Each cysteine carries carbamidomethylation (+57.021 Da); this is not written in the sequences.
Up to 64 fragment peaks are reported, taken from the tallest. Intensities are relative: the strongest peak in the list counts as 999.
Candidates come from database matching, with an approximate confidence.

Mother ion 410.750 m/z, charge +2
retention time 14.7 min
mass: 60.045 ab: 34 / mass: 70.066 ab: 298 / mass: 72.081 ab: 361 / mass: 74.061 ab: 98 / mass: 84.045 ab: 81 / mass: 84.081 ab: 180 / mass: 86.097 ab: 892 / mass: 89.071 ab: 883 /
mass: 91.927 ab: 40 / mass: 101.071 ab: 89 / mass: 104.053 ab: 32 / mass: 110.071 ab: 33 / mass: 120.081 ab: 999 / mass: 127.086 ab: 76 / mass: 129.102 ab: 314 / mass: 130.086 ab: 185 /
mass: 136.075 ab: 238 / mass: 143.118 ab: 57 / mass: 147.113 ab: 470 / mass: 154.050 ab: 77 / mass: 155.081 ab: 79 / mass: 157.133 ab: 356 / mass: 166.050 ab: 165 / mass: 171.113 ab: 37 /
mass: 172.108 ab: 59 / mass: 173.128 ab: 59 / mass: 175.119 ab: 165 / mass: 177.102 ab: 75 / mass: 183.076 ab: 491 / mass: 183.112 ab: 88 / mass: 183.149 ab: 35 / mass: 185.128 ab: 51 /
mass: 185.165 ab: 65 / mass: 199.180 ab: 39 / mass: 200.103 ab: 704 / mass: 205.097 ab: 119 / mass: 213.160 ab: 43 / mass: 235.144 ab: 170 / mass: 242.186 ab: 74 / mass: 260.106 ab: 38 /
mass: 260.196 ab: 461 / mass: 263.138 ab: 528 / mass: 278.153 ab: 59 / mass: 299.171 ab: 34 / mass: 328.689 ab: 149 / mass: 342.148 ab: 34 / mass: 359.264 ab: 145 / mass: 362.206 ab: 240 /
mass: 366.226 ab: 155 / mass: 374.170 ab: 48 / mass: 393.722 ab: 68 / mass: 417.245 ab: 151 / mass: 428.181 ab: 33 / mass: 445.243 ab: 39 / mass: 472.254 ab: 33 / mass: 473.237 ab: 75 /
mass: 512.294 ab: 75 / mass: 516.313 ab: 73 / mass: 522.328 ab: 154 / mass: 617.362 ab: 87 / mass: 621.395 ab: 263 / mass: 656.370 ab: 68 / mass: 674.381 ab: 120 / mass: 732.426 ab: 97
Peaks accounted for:
147.11	y1
260.20	y2
359.26	y3
522.33	y4
621.40	y5
200.10	b2
299.17	b3
674.38	b6
129.10	y1-H2O
130.09	y1-NH3
242.19	y2-H2O
732.43	y6-NH3
183.08	b2-NH3
656.37	b6-H2O
172.11	a2
185.17	internal VL-CO
213.16	internal VL
235.14	internal VY-CO
263.14	internal VY
362.21	internal VYV
72.08	Imm-V
84.05	Imm-Q-NH3
84.08	Imm-K-NH3
86.10	Imm-L/I
101.07	Imm-Q
136.08	Imm-Y
Rank 1: AQVYVLK
Confidence: 99%
Mods: none; Elemental formula: C39H65N9O10; Monoisotopic mass: 819.4854 Da; Source protein: Elongation factor Tu (tuf, B5Y989); Species: Coprothermobacter proteolyticus; Stretches of unproven order: A1-Q2

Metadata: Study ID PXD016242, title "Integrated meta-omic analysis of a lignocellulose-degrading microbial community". Experimental condition: organism: SEM1b microbial consortium (Ruminiclostridium thermocellum, Coprothermobacter proteolyticus, Methanothermobacter thermautotrophicus and others); material: cells from culture; medium: spruce cellulose medium; time: 18 h. Protease for the digest: trypsin. How were the spectra acquired? On Q Exactive, using HCD.